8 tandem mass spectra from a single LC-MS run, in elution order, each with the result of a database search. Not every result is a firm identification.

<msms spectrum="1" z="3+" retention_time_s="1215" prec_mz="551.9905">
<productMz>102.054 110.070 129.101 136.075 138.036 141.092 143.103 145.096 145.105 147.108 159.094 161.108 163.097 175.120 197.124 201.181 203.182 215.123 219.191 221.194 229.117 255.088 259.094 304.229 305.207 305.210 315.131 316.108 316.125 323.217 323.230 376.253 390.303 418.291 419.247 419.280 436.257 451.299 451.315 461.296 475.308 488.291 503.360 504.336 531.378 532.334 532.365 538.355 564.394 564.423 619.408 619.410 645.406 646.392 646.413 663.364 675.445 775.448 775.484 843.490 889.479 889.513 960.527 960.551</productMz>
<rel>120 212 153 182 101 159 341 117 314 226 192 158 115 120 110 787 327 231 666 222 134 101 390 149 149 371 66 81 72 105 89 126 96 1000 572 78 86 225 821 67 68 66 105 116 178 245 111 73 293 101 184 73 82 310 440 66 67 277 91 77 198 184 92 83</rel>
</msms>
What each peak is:
102.054: imm E
305.210: whole tag
315.131: internal ENA
390.303: a1+
418.291: b1+
451.315: y1+
531.378: b2+
564.394: y2+
646.413: b3+
675.445: y3-H2O+
775.448: b4+
889.479: b5+
960.527: b6+
First choice: [iTRAQ8plex]-LLDENAELK[iTRAQ8plex] via the M+1 peak
Posterior probability: 95%
Next best: none close
Monoisotopic mass: 1651.9606 Da | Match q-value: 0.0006 | Neutral mass: 1652.950 Da (M+1 peak) | Residues the ladder does not order: none

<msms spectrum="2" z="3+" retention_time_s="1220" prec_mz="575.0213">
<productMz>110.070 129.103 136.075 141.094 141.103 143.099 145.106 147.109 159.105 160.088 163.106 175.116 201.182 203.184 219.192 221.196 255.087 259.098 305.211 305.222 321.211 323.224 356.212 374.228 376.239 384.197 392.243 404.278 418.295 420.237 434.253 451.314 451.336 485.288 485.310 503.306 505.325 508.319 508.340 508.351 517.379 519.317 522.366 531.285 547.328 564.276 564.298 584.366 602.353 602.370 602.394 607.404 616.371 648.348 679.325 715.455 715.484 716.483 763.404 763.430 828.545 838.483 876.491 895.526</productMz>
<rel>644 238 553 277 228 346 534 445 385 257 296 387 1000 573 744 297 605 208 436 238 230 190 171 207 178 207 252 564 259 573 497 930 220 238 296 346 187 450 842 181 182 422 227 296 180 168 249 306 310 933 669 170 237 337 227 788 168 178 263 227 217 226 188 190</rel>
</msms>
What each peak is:
305.211: whole tag
376.239: y5++
451.314: y1+
485.310: b2-H2O+
503.306: b2+
508.340: y2+
584.366: b3-H2O+
602.353: y10-NH3++
602.370: b3+
607.404: y3+
715.455: b4+
828.545: b5+
838.483: y6+
895.526: y7+
First choice: [iTRAQ8plex]-PTVLIGSSGVGK[iTRAQ8plex]
Posterior probability: 99%
Next best: none close
Monoisotopic mass: 1722.0501 Da | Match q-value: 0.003 | Neutral mass: 1722.042 Da | Residues the ladder does not order: P1-T2, S8-G9

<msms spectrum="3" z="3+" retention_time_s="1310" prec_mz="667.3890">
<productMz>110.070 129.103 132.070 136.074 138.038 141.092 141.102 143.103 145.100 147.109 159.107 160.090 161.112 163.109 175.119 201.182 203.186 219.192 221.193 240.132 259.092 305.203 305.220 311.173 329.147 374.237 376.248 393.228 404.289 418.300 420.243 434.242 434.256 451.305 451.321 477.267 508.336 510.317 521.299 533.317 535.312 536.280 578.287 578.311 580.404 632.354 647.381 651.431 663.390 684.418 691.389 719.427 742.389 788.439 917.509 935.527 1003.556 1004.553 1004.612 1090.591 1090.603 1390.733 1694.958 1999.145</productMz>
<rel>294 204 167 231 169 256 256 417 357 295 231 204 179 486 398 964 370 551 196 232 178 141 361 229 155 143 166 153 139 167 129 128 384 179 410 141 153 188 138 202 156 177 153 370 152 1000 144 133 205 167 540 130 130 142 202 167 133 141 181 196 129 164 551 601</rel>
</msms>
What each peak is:
175.119: y1+
311.173: internal PAAA
393.228: y3+
434.256: b1+
578.311: b3+
632.354: y6+
684.418: b7++
691.389: b4+
788.439: b5+
917.509: b6-H2O+
935.527: b6+
First choice: [iTRAQ8plex]-ESGLPFK[iTRAQ8plex]PAAAFR via the M+1 peak
Posterior probability: 99%
Next best: none close
Monoisotopic mass: 1998.1512 Da | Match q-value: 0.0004 | Neutral mass: 1999.145 Da (M+1 peak) | Residues the ladder does not order: S2-G3, P8-A10, A11-F12

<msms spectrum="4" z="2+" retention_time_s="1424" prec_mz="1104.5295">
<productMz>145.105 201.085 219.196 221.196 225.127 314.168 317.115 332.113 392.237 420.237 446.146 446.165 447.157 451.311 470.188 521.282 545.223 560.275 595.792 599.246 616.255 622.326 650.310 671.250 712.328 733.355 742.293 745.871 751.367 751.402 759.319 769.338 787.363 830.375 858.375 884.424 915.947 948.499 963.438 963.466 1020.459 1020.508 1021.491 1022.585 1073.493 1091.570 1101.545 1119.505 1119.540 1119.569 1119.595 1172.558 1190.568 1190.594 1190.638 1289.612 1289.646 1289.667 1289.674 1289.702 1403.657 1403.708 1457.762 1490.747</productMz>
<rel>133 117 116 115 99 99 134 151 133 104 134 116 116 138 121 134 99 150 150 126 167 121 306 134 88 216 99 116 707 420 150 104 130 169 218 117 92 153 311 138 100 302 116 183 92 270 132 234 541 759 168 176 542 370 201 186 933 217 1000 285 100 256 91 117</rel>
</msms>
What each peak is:
314.168: internal LEA
392.237: b1+
446.146: internal NSDE
521.282: b2+
622.326: a3+
733.355: b4-H2O+
751.367: b4+
963.466: b6+
1020.459: b7+
1101.545: b8-H2O+
1119.540: b8+
1172.558: b9-H2O+
1190.594: b9+
1289.646: b10+
1403.708: b11+
1490.747: b12+
First choice: [iTRAQ8plex]-SEETPN[Deamidated]GVAVNSDELEAAA
Posterior probability: 95%
Next best: none close
Monoisotopic mass: 2207.0384 Da | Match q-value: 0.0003 | Protein's organism: Arachis hypogaea | Neutral mass: 2207.044 Da | Residues the ladder does not order: E3-T4, P5-N6, D13-A19

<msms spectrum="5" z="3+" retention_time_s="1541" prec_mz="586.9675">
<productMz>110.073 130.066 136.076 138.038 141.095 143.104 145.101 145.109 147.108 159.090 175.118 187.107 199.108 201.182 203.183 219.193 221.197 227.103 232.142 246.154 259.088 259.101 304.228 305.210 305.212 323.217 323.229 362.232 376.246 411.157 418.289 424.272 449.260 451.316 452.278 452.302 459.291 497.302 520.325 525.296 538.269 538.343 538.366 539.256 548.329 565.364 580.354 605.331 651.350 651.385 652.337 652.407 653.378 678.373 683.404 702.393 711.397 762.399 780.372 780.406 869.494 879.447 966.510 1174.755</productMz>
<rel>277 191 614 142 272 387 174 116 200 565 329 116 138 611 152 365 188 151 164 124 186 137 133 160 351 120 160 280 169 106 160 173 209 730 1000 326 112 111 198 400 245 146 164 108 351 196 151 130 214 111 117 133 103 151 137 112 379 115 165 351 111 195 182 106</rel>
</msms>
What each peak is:
136.076: imm Y
175.118: y1+
305.212: whole tag
452.278: b1+
538.269: y4+
651.350: y5+
678.373: b3+
879.447: y7+
First choice: [iTRAQ8plex]-FPEN[Deamidated]SVELYAER
Posterior probability: 65%
Next best: [iTRAQ8plex]-FPENSVELYAER via the M+1 peak (confidence 20%)
Neutral mass: 1757.881 Da

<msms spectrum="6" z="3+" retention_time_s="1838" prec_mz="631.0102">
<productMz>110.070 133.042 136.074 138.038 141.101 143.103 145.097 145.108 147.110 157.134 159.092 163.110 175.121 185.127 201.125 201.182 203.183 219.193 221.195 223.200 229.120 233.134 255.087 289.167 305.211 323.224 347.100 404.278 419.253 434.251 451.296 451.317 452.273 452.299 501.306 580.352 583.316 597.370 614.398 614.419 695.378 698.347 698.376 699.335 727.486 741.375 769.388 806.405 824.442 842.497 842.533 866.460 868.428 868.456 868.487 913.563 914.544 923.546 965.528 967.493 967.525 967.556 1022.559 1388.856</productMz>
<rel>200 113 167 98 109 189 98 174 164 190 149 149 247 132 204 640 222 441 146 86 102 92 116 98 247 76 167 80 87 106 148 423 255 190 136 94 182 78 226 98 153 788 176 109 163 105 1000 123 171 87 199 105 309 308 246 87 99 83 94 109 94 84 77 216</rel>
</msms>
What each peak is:
305.211: whole tag
451.317: y1+
452.273: b1+
580.352: y2+
583.316: b2+
695.378: y3+
698.347: b3+
769.388: b4+
806.405: y4-H2O+
824.442: y4+
868.456: b5+
967.525: b6+
1022.559: y6+
First choice: [iTRAQ8plex]-FMDAVVVEDEK[iTRAQ8plex] via the M+1 peak
Posterior probability: 99%
Next best: none close
Monoisotopic mass: 1889.0066 Da | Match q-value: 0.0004 | Protein's organism: Arachis hypogaea | Neutral mass: 1890.009 Da (M+1 peak) | Residues the ladder does not order: none

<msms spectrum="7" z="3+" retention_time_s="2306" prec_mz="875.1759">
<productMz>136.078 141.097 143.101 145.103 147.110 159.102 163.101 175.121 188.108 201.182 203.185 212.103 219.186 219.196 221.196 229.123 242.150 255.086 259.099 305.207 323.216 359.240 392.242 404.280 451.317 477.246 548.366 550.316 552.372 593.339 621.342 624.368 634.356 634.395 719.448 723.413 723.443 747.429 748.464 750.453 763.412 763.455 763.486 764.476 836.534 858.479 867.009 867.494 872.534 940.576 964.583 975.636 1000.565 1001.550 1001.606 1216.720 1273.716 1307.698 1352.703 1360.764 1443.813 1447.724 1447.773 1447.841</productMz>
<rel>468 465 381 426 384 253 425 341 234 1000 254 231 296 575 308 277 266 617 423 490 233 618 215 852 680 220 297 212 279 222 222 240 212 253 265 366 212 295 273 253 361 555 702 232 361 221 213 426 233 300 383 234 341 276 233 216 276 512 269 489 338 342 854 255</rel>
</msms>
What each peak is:
136.078: imm Y
404.280: b1+
451.317: y1+
552.372: y2+
624.368: b3+
723.443: b4+
763.455: y4+
836.534: b5+
964.583: b6+
975.636: y6+
1307.698: b10+
First choice: [iTRAQ8plex]-VGYVIQGNN[Deamidated]GVAGIVLPNTK[iTRAQ8plex] via the M+1 peak
Posterior probability: 60%
Next best: none close
Neutral mass: 2622.506 Da (M+1 peak)

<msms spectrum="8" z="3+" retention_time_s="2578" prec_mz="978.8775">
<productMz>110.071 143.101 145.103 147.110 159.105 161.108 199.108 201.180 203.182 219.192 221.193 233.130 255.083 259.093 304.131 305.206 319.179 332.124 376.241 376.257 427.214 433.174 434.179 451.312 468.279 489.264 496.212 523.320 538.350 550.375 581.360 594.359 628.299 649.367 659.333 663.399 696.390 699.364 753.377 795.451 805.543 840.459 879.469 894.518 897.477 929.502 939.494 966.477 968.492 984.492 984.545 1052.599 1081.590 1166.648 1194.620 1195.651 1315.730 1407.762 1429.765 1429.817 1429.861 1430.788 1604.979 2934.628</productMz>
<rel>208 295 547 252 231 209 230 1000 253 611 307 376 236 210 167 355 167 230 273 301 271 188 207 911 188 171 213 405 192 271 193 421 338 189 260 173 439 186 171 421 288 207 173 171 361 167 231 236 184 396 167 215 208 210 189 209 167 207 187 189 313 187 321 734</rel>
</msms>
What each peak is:
376.257: b1+
451.312: y1+
523.320: b2+
594.359: b3+
805.543: y5+
897.477: b6+
966.477: b7-H2O+
984.492: b7+
1194.620: b9+
1315.730: y10-NH3+
1429.817: y11+
2934.628: p+
First choice: [iTRAQ8plex]-AFASTDSPLPTIPGYDVAGVVVK[iTRAQ8plex] with a sodium ion in place of a proton (+21.982 Da) (unlocalised)
Posterior probability: 40%
Next best: none close
Neutral mass: 2933.611 Da

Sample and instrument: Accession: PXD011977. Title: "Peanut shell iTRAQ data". Species: Arachis hypogaea. Sample conditions: run type: fraction series; material: shell; extract: high-pH reversed-phase peptide fraction; itraq channels: mixed treatment conditions. Protein digestion was performed with trypsin. Measurements were performed with TripleTOF 5600 as the instrument.